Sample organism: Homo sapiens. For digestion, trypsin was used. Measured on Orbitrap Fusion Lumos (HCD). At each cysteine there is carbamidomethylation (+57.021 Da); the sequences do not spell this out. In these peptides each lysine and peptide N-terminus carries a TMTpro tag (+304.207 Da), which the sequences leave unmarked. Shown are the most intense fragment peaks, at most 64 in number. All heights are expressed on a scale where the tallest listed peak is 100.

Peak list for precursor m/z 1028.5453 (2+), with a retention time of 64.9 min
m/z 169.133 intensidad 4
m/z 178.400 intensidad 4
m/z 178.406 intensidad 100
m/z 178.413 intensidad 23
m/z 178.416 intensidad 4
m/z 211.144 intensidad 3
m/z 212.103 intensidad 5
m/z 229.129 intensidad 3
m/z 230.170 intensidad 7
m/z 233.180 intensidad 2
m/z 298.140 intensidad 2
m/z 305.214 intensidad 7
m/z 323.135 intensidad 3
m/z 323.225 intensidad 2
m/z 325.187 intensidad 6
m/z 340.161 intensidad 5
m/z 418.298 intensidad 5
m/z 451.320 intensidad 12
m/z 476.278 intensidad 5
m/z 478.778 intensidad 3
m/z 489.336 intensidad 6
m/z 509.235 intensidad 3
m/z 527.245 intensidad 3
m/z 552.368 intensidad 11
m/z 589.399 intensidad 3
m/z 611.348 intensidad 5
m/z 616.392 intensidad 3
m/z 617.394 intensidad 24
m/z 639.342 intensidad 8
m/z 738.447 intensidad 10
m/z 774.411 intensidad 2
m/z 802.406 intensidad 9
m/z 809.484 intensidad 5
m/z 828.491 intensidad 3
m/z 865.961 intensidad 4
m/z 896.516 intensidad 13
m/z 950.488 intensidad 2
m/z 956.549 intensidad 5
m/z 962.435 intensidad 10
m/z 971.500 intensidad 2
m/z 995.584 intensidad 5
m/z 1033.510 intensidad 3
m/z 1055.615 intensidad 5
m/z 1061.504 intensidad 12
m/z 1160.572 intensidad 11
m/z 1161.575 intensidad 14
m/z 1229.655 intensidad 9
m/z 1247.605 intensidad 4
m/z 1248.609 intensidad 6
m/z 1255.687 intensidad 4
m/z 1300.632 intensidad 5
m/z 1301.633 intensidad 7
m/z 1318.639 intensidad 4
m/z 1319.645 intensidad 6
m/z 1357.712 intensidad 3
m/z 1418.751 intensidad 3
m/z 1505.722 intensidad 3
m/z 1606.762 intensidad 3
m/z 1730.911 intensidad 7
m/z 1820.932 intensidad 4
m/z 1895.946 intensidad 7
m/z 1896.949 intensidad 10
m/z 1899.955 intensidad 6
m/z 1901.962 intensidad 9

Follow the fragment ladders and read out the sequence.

Precursor m/z = 1028.5453, charge = 2+, neutral mass = 2055.076 Da.

In the y series, reading runs from the C-terminus and begins at water plus a proton (19.018):
y1 451.320: +432.302 = K(+304.21)
y2 552.368: +101.048 = T
y3 738.447: +186.079 = W
y4 809.484: +71.037 = A
y5 896.516: +87.032 = S
y6 995.584: +99.068 = V
Remainder from the last y ion to MH+: 1060.50 = residues not identified by this step

In the b series, reading runs from the N-terminus and begins at a proton (1.007):
b2 476.278: +475.271 = possibly G + N, after taking off the terminal +304.21 (order not shown)
b3 639.342: +163.064 = Y
b4 802.406: +163.064 = Y
b5 962.435: +160.029 = C(+57.02)
b6 1061.504: +99.069 = V
b7 1160.572: +99.068 = V
b8 1247.605: +87.033 = S
b9 1318.639: +71.034 = A
Step from the final b ion to the whole peptide (MH+ - H2O): 719.43 = residues not identified by this step

So far the sequence reads [475.271]YYCVVSAWTK, with masses in place of the unread parts.

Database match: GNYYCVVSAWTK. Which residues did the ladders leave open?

475.271 Da is (tmtpro)-GN, whose residues add up to 475.272.
Its calculated mass is 2055.074 Da, and the precursor gives 2055.076.

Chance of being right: 99%
Matched peaks:
451.320: y1
552.368: y2
738.447: y3
809.484: y4
896.516: y5
995.584: y6
476.278: b2
639.342: b3
802.406: b4
962.435: b5
1061.504: b6
1160.572: b7
1247.605: b8
1318.639: b9
1300.632: b9-H2O
611.348: a3
774.411: a4
1033.510: a6
305.214: whole tag
1161.575: b7 isotope
1301.633: b9-H2O isotope
1319.645: b9 isotope